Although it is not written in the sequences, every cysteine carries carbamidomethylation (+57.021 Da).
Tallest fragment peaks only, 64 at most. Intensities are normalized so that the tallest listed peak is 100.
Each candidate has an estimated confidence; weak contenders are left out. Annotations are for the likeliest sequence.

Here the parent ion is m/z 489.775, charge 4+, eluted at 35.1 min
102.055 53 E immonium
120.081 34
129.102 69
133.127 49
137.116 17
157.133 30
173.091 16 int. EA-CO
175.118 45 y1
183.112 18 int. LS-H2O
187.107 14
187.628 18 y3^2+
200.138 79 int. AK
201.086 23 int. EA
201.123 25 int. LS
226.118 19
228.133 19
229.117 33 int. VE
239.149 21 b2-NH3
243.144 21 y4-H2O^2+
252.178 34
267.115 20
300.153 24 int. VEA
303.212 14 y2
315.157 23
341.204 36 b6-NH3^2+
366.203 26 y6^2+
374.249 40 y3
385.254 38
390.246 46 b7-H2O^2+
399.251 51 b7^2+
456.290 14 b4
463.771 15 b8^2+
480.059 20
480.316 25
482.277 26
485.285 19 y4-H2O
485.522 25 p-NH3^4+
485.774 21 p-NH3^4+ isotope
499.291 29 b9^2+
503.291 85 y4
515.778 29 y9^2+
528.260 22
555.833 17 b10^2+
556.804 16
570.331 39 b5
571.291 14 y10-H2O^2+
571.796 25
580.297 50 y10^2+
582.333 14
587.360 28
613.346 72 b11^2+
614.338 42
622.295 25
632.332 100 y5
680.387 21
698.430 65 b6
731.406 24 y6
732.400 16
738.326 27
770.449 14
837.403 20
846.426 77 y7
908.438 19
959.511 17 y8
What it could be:
1) VRLSNKVEAIDVEEAKR [secure, 99%]
Modifications: none; Monoisotopic mass: 1955.0800 Da; Share of listed intensity explained: 64%; Backbone bonds with an ion: 13 of 16; Organism: Homo sapiens; Observed mass: 1955.071 Da; Order not fixed by the main ion series: V1-S4

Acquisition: organism=Homo sapiens. Experimental condition: extract: whole proteome; method: triplex SILAC (light/medium/heavy), basic reversed-phase fractionation, Q Exactive; silac mix: light lenalidomide 1 uM, medium lenalidomide 10 uM, heavy DMSO; fraction: 21. Enzymatic digestion was performed using trypsin. These are HCD spectra.